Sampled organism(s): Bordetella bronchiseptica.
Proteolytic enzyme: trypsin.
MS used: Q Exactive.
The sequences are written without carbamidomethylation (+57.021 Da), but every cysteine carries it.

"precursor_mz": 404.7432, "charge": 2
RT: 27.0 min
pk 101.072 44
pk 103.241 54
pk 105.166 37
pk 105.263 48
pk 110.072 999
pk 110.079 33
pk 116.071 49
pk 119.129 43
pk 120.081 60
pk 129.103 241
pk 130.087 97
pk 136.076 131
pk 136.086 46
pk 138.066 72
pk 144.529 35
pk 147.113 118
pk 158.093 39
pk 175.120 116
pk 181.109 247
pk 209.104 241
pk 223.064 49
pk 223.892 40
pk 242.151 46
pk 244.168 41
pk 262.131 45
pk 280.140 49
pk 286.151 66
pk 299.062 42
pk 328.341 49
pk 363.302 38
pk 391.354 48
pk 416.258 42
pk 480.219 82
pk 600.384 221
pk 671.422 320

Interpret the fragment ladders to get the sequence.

A precursor at m/z 404.7432 with charge 2+ means a neutral mass of 807.472 Da.

y ladder from the C-terminus, baseline water + proton = 19.018:
y1 175.120: +156.102 = R
y3 416.258: +241.138 = possibly L/I + Q
y5 600.384: +184.126 = possibly A + L/I
y6 671.422: +71.038 = A
Last y -> MH+ (whole peptide): 137.06 = H

Take a proton (1.007) as the start and read the b series from the N-terminus:
b2 209.104: +208.097 = possibly A + H
b3 280.140: +71.036 = A

Given the precursor mass, the b ion at 280.140 and the y ion at 416.258 break bonds that are 113.09 apart: L/I

Combined: HAAL{241.138}R. These steps give only the mass of each gap. Any L could be I.

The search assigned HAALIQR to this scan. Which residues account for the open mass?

IQ accounts for the 241.138 gap (calc. 241.143).
Peptide mass: 807.472 Da (calculated).

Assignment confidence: very likely, 95%
Fragment annotation: 101.072 is immonium Q | 110.072 is immonium H | 158.093 is y1-NH3+ | 175.120 is y1+ | 181.109 is a2+ | 209.104 is b2+ | 242.151 is IQ internal | 262.131 is b3-H2O+ | 280.140 is b3+ | 286.151 is y2-NH3+ | 416.258 is y3+ | 600.384 is y5+ | 671.422 is y6+